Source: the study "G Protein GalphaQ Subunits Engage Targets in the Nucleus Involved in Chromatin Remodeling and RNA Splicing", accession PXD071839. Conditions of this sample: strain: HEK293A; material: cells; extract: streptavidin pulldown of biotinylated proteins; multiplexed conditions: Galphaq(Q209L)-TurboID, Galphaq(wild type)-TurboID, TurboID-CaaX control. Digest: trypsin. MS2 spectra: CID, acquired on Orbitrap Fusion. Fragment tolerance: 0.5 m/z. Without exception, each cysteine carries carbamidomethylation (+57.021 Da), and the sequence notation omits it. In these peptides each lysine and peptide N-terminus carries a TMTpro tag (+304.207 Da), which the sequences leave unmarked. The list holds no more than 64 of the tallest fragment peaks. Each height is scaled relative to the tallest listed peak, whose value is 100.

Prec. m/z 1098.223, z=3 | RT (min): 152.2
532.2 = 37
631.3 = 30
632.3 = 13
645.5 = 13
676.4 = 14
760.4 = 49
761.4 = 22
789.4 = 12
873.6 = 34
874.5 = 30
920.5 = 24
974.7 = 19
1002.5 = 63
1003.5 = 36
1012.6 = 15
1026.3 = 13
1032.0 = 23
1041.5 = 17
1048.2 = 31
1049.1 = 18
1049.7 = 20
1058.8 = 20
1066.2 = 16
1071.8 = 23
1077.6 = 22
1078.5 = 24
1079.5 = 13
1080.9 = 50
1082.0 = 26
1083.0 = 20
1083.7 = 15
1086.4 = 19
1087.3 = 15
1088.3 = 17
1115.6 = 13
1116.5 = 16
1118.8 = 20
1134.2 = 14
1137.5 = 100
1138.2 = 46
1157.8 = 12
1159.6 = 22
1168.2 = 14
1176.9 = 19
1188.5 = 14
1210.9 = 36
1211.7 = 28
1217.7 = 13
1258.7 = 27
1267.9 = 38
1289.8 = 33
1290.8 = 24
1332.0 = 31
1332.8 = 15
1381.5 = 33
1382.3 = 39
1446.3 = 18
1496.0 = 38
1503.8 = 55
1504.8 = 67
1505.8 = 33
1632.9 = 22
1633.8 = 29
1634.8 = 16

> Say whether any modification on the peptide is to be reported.
No.

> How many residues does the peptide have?
The peptide is 25 residues long.

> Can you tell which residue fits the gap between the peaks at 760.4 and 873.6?
The separation is 113.2, consistent with leucine or isoleucine (L/I) at residue mass 113.1.

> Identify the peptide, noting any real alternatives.
LEELMQQLDVEADEETLELEVEVER
Conf.: almost certain, 99%

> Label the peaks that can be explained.
* 532.2 = y4
* 631.3 = y5
* 632.3 = y5 iso1
* 645.5 = b8^2
* 676.4 = b3
* 760.4 = y6
* 761.4 = y6 iso1
* 789.4 = b4
* 873.6 = y7
* 920.5 = b5
* 974.7 = b14^2
* 1002.5 = y8
* 1003.5 = y8 iso1
* 1115.6 = y9
* 1159.6 = b7-NH3
* 1210.9 = b18^2
* 1289.8 = b8
* 1290.8 = b8 iso1
* 1332.0 = b20^2
* 1381.5 = b21^2
* 1503.8 = b10
* 1632.9 = b11

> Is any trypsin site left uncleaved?
Zero missed sites.

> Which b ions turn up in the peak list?
b3, b4, b5, b8, b10, b11, b14, b18, b20 and b21.

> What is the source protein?
RAB6-interacting golgin (GORAB, Q5T7V8), residues 267 to 291.